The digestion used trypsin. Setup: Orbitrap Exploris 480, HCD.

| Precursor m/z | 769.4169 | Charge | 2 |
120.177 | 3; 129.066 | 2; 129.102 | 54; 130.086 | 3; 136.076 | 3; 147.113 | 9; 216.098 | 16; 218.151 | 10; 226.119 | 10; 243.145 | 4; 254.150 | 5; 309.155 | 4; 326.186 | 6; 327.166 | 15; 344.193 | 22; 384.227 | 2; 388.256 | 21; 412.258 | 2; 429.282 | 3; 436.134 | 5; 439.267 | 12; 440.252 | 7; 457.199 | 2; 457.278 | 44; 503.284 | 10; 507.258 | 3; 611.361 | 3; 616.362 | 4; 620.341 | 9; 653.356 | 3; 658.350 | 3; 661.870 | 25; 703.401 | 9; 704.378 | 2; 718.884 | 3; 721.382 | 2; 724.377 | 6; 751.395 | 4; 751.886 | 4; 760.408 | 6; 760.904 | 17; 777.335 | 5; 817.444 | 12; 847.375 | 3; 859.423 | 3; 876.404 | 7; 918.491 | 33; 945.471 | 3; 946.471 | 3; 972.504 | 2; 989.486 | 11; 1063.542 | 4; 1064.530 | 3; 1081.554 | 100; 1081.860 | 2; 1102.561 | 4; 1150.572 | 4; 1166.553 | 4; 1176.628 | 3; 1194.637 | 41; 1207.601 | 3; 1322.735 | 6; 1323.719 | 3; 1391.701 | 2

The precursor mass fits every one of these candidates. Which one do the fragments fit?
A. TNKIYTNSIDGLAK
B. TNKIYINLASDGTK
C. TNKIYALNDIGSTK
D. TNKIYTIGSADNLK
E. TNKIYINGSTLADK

TNKIYTNSIDGLAK, choice A. b and y ions with a match: 20 for A, 12 for B, 12 for C, 14 for D and 12 for E.

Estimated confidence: high
Ion assignments: y(10) 1081.554, y(1)-H2O 129.102, b(4) 457.278, y(11) 1194.637, y(9) 918.491, y(12)++ 661.870, b(3) 344.193, y(4) 388.256, p-NH3++ 760.904, b(2) 216.098, b(3)-NH3 327.166, y(8) 817.444, b(4)-H2O 439.267, y(5) 503.284, y(2) 218.151, y(1) 147.113, y(7) 703.401, b(5) 620.341, b(4)-NH3 440.252, p-H2O++ 760.408, y(12) 1322.735, b(3)-H2O 326.186, y(10)-H2O 1063.542, b(10) 1150.572, int(NK) 243.145, y(6) 616.362, a(4) 429.282, b(11) 1207.601, y(11)-H2O 1176.628, y(1)-NH3 130.086, y(13)++ 718.884, imm Y 136.076, y(10)-NH3 1064.530, y(12)-NH3++ 653.356, b(6) 721.382